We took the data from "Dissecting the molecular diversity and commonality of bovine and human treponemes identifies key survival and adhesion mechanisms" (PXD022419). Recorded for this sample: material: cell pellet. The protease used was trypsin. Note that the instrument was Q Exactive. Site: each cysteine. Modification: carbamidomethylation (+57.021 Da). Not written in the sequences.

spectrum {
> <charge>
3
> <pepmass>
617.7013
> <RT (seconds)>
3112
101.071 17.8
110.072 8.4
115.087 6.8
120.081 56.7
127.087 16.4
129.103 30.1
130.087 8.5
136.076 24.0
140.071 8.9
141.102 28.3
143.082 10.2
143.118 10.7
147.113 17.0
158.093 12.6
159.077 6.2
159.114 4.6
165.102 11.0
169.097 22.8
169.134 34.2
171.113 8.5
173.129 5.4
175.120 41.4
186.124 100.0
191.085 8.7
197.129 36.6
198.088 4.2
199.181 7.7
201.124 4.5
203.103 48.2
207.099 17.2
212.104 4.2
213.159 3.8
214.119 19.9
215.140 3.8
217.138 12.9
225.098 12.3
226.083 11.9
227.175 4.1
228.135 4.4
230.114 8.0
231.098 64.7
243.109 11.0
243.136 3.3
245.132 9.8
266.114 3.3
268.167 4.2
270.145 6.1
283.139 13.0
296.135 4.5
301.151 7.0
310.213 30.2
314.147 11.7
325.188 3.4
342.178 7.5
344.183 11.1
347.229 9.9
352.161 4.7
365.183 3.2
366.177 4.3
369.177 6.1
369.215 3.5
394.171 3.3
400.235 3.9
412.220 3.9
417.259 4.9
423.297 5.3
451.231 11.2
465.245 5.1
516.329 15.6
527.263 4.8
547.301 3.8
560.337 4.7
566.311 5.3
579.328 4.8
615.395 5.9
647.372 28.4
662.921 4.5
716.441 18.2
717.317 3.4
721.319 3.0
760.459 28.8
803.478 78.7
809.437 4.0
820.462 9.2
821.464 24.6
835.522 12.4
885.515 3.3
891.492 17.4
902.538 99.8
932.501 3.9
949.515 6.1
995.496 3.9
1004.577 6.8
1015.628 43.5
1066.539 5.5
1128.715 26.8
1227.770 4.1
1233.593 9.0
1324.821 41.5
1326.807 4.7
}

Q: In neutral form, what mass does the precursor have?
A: 1850.082 Da [(m/z − 1.00728) × 3].

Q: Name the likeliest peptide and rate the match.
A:
  NVQNAPVLIVSTVVNKR - 99%

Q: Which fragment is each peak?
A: 101.071 is immonium Q; 158.093 is y1-NH3; 175.120 is y1; 186.124 is a2; 214.119 is b2; 268.167 is internal APV; 283.139 is internal NAP; 310.213 is internal PVL; 314.147 is internal QNA; 342.178 is b3; 400.235 is y3-NH3; 417.259 is y3; 423.297 is internal PVLI; 516.329 is y4; 527.263 is b5; 615.395 is y5; 662.921 is y12^2; 716.441 is y6; 803.478 is y7; 885.515 is y8-NH3; 902.538 is y8; 1015.628 is y9; 1128.715 is y10; 1227.770 is y11
Probable second peptide in the scan: TEIMLSAAASLK, 2+, precursor 617.84. Ions: 147.113 is y1; 231.098 is b2; 344.183 is b3; 347.229 is y3; 647.372 is y7; 760.459 is y8; 1004.577 is y10